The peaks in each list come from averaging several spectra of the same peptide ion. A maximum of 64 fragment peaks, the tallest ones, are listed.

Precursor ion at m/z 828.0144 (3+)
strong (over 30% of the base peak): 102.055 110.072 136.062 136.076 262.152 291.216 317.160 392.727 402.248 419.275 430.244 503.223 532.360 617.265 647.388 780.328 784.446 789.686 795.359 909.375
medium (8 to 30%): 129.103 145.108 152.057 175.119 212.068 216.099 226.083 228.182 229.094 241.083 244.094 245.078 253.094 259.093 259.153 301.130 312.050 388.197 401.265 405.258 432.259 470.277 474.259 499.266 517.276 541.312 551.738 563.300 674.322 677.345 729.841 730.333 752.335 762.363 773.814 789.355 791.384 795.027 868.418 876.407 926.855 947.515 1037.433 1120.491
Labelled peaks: y1 (291.216) | y2 (419.275) | y3 (532.360) | y4 (647.388) | y5 (784.446) | y5²⁺ (392.727) | y6 (947.515) | y6²⁺ (474.259) | b1 (259.153) | b2 (388.197) | b3 (503.223) | b4 (617.265) | b5 (780.328) | b6 (909.375) | b7 (1037.433) | y2-H2O (401.265) | y2-NH3 (402.248) | y10-H3PO4²⁺ (674.322) | b14-H3PO4²⁺ (926.855) | a5 (752.335) | precursor-H3PO4³⁺ (795.359) | int(QS) (216.099) | int(ED) (245.078) | int(HD) (253.094) | int(YH) (301.130) | imm(E) (102.055) | imm(H) (110.072) | imm(Y) (136.076) | intact tag (145.108)
Sequence: [iTRAQ4plex]-NEDNYEQSS[Phospho]DEYHDIQK[iTRAQ4plex] (uncertain, 50%); or [iTRAQ4plex]-NEDNYEQS[Phospho]SDEYHDIQK[iTRAQ4plex] (uncertain, 45%)

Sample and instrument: The biological source of the sample is Plasmodium falciparum. Fragmented using HCD.